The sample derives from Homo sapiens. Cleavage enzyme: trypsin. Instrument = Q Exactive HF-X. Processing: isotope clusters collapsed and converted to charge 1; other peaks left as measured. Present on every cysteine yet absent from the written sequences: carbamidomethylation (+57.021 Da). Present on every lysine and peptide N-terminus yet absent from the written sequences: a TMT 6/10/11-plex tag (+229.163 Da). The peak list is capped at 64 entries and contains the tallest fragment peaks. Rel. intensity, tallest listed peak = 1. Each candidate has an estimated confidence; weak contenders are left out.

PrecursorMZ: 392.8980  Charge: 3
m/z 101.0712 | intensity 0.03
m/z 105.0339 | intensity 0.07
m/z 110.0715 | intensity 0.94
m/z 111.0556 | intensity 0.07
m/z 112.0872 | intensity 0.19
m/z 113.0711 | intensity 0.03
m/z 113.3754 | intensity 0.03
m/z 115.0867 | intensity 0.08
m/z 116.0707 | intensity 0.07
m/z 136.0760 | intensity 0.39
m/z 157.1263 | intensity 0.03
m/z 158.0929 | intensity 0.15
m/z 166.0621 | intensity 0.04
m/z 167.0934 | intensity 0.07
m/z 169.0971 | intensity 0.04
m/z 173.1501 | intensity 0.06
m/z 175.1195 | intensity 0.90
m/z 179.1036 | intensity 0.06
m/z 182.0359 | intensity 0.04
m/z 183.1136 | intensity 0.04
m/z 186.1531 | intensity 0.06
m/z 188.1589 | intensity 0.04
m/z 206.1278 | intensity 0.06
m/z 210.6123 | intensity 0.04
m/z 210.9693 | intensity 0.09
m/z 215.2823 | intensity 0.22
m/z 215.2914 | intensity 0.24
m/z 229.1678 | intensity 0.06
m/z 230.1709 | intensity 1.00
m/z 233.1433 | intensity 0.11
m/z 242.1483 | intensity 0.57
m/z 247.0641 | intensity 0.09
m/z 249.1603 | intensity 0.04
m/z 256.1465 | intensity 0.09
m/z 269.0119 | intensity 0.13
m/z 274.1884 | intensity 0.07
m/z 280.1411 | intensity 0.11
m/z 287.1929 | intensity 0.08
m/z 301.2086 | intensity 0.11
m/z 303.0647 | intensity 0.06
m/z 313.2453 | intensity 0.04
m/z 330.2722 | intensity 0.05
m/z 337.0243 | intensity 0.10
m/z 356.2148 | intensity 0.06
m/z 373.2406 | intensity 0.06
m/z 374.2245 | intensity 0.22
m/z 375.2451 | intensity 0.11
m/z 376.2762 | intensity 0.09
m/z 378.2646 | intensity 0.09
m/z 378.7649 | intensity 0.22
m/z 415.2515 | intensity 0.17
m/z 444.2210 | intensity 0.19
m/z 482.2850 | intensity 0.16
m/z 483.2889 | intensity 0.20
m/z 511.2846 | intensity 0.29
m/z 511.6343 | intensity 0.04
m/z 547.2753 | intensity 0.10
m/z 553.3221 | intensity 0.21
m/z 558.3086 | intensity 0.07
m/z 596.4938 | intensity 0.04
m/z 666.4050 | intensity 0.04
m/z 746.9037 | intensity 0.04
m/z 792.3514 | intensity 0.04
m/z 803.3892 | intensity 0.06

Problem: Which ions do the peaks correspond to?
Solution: 175.1195 is y1+, 274.1884 is y2+, 206.1278 is y3++, 482.2850 is y4+, 553.3221 is y5+, 666.4050 is y6+, 287.1929 is b1+, 374.2245 is b2+, 511.2846 is b3+, 256.1465 is b3++, 158.0929 is y1-NH3+, 356.2148 is b2-H2O+, 483.2889 is a3+, 280.1411 is internal-AAH, 110.0715 is imm(H), 112.0872 is imm(R-NH3), 230.1709 is cleaved tag

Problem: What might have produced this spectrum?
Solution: GSHLAAHVR
Conf.: confident, 99%

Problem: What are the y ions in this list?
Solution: y1, y2, y3, y4, y5 and y6.

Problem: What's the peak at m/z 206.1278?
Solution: Ion: y3++. m/z: 206.1278. Corresponds to the last 3 residues (HVR), charge 2+.

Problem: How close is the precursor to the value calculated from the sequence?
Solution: The m/z should be 392.8982 in theory, so the error is -0.4 ppm.